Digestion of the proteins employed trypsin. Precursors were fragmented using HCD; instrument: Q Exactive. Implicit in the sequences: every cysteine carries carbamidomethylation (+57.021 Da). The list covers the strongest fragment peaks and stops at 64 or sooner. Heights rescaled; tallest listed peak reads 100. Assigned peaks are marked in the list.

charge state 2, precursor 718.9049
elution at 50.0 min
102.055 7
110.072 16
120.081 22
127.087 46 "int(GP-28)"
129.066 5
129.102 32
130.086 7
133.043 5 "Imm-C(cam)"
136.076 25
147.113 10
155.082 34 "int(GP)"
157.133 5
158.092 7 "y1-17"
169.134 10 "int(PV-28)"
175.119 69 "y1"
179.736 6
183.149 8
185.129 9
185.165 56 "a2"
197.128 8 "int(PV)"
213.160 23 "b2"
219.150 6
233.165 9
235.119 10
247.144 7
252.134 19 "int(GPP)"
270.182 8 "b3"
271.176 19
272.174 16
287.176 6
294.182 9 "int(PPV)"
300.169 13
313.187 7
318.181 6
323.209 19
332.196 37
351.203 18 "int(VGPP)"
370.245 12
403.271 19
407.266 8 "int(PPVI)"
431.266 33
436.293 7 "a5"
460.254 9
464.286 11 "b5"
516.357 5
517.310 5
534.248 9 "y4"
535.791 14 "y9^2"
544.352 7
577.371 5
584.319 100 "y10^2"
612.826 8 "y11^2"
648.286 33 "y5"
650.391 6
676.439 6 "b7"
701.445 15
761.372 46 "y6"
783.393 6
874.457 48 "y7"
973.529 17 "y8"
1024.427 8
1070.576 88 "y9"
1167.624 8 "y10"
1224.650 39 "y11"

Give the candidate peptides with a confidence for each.
IVGPPVILNCAQR (very strong)